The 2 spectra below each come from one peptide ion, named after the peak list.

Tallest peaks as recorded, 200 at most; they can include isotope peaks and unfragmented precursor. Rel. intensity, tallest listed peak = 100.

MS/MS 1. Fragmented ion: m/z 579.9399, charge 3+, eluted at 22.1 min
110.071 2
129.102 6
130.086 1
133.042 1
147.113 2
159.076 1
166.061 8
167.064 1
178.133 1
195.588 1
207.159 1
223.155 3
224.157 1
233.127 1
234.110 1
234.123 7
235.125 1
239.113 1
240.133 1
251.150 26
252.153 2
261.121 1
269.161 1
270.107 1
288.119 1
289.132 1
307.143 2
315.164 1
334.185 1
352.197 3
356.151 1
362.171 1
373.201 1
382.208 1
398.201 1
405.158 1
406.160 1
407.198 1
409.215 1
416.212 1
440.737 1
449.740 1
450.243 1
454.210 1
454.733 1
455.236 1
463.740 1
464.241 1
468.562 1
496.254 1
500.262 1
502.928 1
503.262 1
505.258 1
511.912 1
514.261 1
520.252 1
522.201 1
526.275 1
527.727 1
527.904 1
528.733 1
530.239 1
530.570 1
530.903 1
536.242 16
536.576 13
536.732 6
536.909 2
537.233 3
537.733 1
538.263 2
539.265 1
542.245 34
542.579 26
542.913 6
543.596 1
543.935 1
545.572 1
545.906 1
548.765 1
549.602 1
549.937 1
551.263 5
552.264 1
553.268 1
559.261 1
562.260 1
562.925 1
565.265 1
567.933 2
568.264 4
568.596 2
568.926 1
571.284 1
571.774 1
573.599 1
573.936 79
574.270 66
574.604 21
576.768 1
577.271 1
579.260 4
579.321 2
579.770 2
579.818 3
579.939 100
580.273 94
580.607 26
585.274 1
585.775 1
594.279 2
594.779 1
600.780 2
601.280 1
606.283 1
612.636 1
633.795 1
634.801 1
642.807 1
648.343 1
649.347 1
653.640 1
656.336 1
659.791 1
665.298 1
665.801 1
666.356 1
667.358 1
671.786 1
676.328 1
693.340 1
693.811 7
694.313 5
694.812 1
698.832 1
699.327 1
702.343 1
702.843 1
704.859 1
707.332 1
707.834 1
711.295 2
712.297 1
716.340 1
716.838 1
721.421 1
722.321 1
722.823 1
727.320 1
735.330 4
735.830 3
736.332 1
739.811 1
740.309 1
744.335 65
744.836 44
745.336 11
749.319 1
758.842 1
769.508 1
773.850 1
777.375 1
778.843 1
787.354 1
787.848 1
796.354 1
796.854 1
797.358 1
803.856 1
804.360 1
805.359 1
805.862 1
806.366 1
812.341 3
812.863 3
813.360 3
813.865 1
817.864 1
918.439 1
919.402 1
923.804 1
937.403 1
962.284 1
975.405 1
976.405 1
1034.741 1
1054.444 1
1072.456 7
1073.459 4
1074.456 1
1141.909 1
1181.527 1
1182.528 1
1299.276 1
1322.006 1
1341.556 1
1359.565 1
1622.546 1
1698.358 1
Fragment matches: 147.113 y1 +K | 307.143 y2 +C[Carbamidomethyl] | 454.210 y3 +F | 551.263 y4 +P | 711.295 y5 +C[Carbamidomethyl] | 356.151 y5++ | 812.341 y6 +T | 975.405 y7 +Y | 1072.456 y8 +P | 536.732 y8++ | 600.780 y9++ +K | 665.298 y10++ +E | 693.811 y11++ +G | 744.335 y12++ +T | 812.863 y13++ +H | 542.245 y13+++ | 251.150 b2 +IH | 352.197 b3 +T | 409.215 b4 +G | 538.263 b5 +E | 666.356 b6 +K | 382.208 b7++ +P | 463.740 b8++ +Y | 514.261 b9++ +T | 594.279 b10++ +C[Carbamidomethyl] | 642.807 b11++ +P | 716.340 b12++ +F | 796.354 b13++ +C[Carbamidomethyl] | 129.102 y1-H2O | 130.086 y1-NH3 | 289.132 y2-H2O | 1054.444 y8-H2O | 527.727 y8-H2O++ | 735.330 y12-H2O++ | 803.856 y13-H2O++ | 334.185 b3-H2O | 520.252 b5-H2O | 648.343 b6-H2O | 373.201 b7-H2O++ | 454.733 b8-H2O++ | 505.258 b9-H2O++ | 585.274 b10-H2O++ | 633.795 b11-H2O++ | 707.332 b12-H2O++ | 787.354 b13-H2O++ | 223.155 a2 | 573.936 precursor-H2O+++ | 579.939 precursor+++ | 159.076 int. TG | 233.127 int. PY-CO | 239.113 int. HT | 261.121 int. PY | 270.107 int. TGE-H2O | 288.119 int. TGE | 315.164 int. GEK | 362.171 int. PYT | 405.158 int. C[Carbamidomethyl]PF | 416.212 int. TGEK | 522.201 int. PYTC[Carbamidomethyl] | 110.071 H immonium | 133.042 C(cam) immonium | 224.157 a2 13C | 252.153 b2 13C | 455.236 b8-H2O++ 13C | 464.241 b8++ 13C | 537.233 y8++ 13C | 537.733 y8++ 13C2 | 539.265 b5 13C | 542.579 y13+++ 13C | 542.913 y13+++ 13C2 | 552.264 y4 13C | 553.268 y4 13C2 | 574.270 precursor-H2O+++ 13C | 574.604 precursor-H2O+++ 13C2 | 580.273 precursor+++ 13C | 580.607 precursor+++ 13C2 | 585.775 b10-H2O++ 13C | 594.779 b10++ 13C | 601.280 y9++ 13C | 649.347 b6-H2O 13C | 665.801 y10++ 13C | 667.358 b6 13C | 694.313 y11++ 13C | 694.812 y11++ 13C2 | 707.834 b12-H2O++ 13C | 712.297 y5 13C | 716.838 b12++ 13C | 735.830 y12-H2O++ 13C | 736.332 y12-H2O++ 13C2 | 744.836 y12++ 13C | 745.336 y12++ 13C2 | 796.854 b13++ 13C | 797.358 b13++ 13C2 | 804.360 y13-H2O++ 13C | 813.360 y13++ 13C | 813.865 y13++ 13C2 | 976.405 y7 13C | 1073.459 y8 13C | 1074.456 y8 13C2
Best match: IHTGEKPYTC[Carbamidomethyl]PFC[Carbamidomethyl]K (prob. 99%)
Theoretical neutral mass: 1736.8014 Da
Matched intensity: 88%

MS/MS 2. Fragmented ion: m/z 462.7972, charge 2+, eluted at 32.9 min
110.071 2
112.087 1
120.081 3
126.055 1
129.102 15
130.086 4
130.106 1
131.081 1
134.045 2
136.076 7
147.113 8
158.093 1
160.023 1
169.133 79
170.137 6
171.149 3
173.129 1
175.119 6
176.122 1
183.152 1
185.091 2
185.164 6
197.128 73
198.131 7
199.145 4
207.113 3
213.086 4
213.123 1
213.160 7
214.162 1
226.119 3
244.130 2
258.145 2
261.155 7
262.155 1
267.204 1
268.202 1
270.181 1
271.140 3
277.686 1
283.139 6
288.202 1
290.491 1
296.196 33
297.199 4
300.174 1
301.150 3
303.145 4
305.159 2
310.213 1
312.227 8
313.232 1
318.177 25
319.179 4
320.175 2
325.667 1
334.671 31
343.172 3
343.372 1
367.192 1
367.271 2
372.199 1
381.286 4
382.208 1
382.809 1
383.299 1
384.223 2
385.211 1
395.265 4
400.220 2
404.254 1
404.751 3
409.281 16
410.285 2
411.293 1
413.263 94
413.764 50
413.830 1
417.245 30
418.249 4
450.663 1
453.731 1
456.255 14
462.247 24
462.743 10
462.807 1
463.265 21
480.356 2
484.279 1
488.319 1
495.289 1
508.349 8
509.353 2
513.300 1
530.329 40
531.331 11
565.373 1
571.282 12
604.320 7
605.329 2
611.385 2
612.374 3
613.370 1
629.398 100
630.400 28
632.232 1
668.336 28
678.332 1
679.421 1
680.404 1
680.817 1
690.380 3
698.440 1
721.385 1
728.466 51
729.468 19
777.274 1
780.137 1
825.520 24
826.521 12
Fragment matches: 147.113 y1 +K | 261.155 y2 +N | 318.177 y3 +G | 417.245 y4 +V | 530.329 y5 +L | 629.398 y6 +V | 728.466 y7 +V | 825.520 y8 +P | 413.263 y8++ | 197.128 b2 +VP | 296.196 b3 +V | 395.265 b4 +V | 508.349 b5 +L | 129.102 y1-H2O | 130.086 y1-NH3 | 244.130 y2-NH3 | 301.150 y3-NH3 | 400.220 y4-NH3 | 513.300 y5-NH3 | 612.374 y6-NH3 | 404.751 y8-NH3++ | 169.133 a2 | 268.202 a3 | 367.271 a4 | 480.356 a5 | 171.149 int. VV-CO | 185.164 int. VL-CO | 199.145 int. VV | 213.160 int. VL | 270.181 int. LVG | 271.140 int. VGN | 312.227 int. VVL | 384.223 int. LVGN | 409.281 int. PVVL | 411.293 int. VVLV | 565.373 int. PVVLVG | 130.106 y1-H2O 13C | 170.137 a2 13C | 198.131 b2 13C | 214.162 int. VL 13C | 297.199 b3 13C | 313.232 int. VVL 13C | 319.179 y3 13C | 410.285 int. PVVL 13C | 413.764 y8++ 13C | 418.249 y4 13C | 509.353 b5 13C | 531.331 y5 13C | 630.400 y6 13C | 729.468 y7 13C | 826.521 y8 13C
Best match: VPVVLVGNK (prob. 99%)
Theoretical neutral mass: 923.5804 Da
Matched intensity: 76%

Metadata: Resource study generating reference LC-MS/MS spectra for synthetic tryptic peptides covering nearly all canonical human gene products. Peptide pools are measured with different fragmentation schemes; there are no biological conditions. Fragmentation technique: HCD. Material: synthetic peptides.